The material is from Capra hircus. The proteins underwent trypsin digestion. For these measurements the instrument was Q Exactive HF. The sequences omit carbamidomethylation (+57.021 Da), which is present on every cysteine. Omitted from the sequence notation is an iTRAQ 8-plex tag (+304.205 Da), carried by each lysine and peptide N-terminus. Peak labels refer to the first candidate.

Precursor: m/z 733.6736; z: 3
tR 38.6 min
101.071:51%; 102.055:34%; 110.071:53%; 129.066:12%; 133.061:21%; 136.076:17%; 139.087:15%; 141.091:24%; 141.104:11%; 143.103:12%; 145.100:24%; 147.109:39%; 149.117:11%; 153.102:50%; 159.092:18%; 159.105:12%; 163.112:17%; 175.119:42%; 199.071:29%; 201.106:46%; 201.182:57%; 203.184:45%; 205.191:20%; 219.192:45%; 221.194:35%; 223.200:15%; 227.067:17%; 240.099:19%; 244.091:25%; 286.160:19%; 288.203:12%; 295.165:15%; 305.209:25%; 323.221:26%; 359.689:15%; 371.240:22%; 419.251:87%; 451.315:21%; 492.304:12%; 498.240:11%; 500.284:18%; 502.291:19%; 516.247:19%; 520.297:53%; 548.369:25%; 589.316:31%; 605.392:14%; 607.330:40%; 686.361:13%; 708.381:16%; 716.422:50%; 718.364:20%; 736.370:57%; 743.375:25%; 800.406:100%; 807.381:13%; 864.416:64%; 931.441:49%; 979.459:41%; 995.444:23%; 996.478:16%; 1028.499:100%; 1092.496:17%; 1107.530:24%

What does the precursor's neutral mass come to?
2197.999 Da, the result of (m/z minus 1.00728) times 3.

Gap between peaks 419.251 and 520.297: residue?
The two peaks differ by 101.046; this matches threonine (T), residue mass 101.048.

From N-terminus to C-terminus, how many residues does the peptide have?
16 residues long.

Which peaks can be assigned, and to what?
101.071 -> immonium Q; 102.055 -> immonium E; 159.092 -> immonium W; 175.119 -> y1; 288.203 -> y2; 371.240 -> y3-CH4SO; 419.251 -> b1; 492.304 -> a2; 500.284 -> y4-CH4SO; 502.291 -> b2-H2O; 520.297 -> b2; 589.316 -> b3-H2O; 607.330 -> b3; 686.361 -> y5-CH4SO; 708.381 -> a4; 718.364 -> b4-H2O; 736.370 -> b4; 800.406 -> y7-CH4SO; 807.381 -> y6; 864.416 -> y7; 931.441 -> y8-CH4SO; 979.459 -> b6; 995.444 -> y8; 1028.499 -> y9-CH4SO; 1092.496 -> y9; 1107.530 -> b7

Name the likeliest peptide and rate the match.
NTSEQDQPMGGWEM[Oxidation]IR, high, 99%

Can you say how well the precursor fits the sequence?
Taking 733.6752 as the calculated m/z, the error equals -2.2 ppm.

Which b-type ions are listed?
b1, b2, b3, b4, b6 and b7.

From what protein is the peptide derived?
Lamin B1 (A0A8C2PHM6), residues 505 to 520 (other genes whose proteins hold it: 3).

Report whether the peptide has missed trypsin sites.
None.